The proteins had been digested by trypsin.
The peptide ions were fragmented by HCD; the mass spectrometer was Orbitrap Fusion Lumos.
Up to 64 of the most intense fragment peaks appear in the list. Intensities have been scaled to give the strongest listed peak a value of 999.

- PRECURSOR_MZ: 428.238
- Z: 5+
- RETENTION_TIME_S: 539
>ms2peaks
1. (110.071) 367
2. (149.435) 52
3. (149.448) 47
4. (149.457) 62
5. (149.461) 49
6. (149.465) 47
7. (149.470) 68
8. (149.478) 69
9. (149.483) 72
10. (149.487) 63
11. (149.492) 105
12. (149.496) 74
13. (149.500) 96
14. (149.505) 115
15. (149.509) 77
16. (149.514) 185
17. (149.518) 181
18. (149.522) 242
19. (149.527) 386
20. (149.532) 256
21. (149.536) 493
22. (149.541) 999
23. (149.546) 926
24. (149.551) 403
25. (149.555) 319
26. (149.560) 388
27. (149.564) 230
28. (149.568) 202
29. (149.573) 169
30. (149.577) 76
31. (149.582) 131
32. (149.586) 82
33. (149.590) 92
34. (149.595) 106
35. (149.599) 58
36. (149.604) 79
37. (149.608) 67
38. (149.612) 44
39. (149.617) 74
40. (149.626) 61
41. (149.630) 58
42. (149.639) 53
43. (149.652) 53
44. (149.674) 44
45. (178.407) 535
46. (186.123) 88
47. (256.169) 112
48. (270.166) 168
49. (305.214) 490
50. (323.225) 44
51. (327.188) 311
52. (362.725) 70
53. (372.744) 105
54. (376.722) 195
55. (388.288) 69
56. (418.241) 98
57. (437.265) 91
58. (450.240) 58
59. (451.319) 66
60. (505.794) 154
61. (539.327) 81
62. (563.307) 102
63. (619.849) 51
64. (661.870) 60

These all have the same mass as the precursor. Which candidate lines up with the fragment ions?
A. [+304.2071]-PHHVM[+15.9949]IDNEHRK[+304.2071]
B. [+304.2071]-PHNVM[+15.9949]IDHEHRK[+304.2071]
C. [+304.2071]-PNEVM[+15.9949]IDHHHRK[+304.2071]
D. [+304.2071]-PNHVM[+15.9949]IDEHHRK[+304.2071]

[+304.2071]-PHNVM[+15.9949]IDHEHRK[+304.2071], candidate B. b and y ions matched to peaks: 5 for A, 11 for B, 2 for C and 8 for D.

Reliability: 99%
Fragment matches:
- 451.319: y1
- 372.744: y3²⁺
- 437.265: y4²⁺
- 505.794: y5²⁺
- 563.307: y6²⁺
- 619.849: y7²⁺
- 539.327: b2
- 270.166: b2²⁺
- 327.188: b3²⁺
- 376.722: b4²⁺
- 450.240: b5²⁺
- 110.071: imm(H)
- 305.214: whole tag